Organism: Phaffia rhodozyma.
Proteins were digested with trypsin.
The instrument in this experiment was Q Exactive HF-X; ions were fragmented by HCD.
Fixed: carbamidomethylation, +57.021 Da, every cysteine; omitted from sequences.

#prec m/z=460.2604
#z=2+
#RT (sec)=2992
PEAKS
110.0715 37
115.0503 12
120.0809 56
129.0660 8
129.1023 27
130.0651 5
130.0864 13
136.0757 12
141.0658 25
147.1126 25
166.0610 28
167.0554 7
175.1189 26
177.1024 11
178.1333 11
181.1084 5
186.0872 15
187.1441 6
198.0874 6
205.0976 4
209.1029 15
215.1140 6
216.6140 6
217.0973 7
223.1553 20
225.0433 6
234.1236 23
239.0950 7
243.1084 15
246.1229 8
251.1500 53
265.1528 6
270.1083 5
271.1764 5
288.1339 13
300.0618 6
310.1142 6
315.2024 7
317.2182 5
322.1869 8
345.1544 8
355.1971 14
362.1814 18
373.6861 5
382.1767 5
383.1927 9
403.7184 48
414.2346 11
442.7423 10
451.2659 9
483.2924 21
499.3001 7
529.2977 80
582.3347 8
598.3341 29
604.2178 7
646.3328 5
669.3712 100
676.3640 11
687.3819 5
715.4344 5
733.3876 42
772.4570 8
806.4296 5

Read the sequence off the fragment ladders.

Since the precursor at m/z 460.2604 has charge 2+, its neutral mass is 918.506 Da.

y ladder as read from the C-terminus, with water plus a proton (19.018) as the base:
y1 175.1189: +156.1011 = R
y3 451.2659: +276.1470 = possibly L/I + Y (order not shown)
y4 598.3341: +147.0682 = F
y5 669.3712: +71.0371 = A
y6 806.4296: +137.0584 = H
MH+ - last y ion: 113.08 = L/I

b ions in order from the N-terminus, measured from a proton (1.007):
b2 251.1500: +250.1427 = possibly H + L/I (order not shown)
b3 322.1869: +71.0369 = A

That gives LHAF<gap 276.1470>R; these steps do not settle the rest. Each L may be isoleucine.

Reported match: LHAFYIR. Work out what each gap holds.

- YI: calculated 276.147, observed 276.1470
Peptide mass: 918.508 Da (calculated).

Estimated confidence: 98%
Marked peaks: 110.0715 -> Imm-H, 120.0809 -> Imm-F, 136.0757 -> Imm-Y, 175.1189 -> y1, 223.1553 -> a2, 251.1500 -> b2, 271.1764 -> y2-17, 322.1869 -> b3, 382.1767 -> int AFY, 403.7184 -> y6^2, 451.2659 -> y3, 598.3341 -> y4, 669.3712 -> y5, 806.4296 -> y6